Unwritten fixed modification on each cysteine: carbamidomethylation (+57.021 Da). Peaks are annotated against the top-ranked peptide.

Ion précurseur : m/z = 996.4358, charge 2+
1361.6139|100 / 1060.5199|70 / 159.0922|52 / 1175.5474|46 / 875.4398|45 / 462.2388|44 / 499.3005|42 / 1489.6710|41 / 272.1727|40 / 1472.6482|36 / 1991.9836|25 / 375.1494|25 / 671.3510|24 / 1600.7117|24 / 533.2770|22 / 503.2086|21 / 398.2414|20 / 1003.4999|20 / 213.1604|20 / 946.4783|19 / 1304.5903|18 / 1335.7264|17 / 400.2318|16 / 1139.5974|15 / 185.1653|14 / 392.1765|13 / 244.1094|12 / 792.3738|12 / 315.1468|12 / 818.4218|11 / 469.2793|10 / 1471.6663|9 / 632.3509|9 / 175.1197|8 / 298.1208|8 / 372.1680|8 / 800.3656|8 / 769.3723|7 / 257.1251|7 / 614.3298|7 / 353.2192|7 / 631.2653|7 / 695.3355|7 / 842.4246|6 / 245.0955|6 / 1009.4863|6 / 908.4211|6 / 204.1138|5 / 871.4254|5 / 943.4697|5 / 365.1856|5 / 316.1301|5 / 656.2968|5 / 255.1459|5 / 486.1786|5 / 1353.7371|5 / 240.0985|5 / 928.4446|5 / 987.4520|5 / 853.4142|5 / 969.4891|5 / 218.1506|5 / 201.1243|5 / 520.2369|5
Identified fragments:
- y14, 1361.6139
- y11, 1060.5199
- Imm-W, 159.0922
- y12, 1175.5474
- y8, 875.4398
- y4, 499.3005
- y15, 1489.6710
- y2, 272.1727
- y15-NH3, 1472.6482
- b3, 375.1494
- y6, 671.3510
- y16-NH3, 1600.7117
- b4, 503.2086
- y10, 1003.4999
- y9, 946.4783
- y13, 1304.5903
- y3, 400.2318
- internal GW, 244.1094
- internal WQ, 315.1468
- y7, 818.4218
- y15-H2O, 1471.6663
- y1, 175.1197
- internal GWQ, 372.1680
- y16-H2O++, 800.3656
- internal QQ, 257.1251
- y5, 614.3298
- b5, 631.2653
- y2-NH3, 255.1459
- b4-NH3, 486.1786
Best match: MGWQQGEDGGAGFGDVQPR, probability 99%
Modified residues: none
Elemental formula: C84H122N26O29S
Calculated mass: 1990.8592 Da
Intensity explained: 68%
Protein's organism: Streptomyces rimosus
Measured neutral mass: 1990.857 Da
Order not fixed by the main ion series: M1-W3

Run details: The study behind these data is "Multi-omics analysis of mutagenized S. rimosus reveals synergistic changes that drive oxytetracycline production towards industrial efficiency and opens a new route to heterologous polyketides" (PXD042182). Sample origin: Streptomyces rimosus subsp. rimosus. The proteins had been digested by trypsin. Instrument of acquisition: Q Exactive HF. Multiply charged fragments may be listed at their singly charged m/z, since the data were charge-deconvoluted.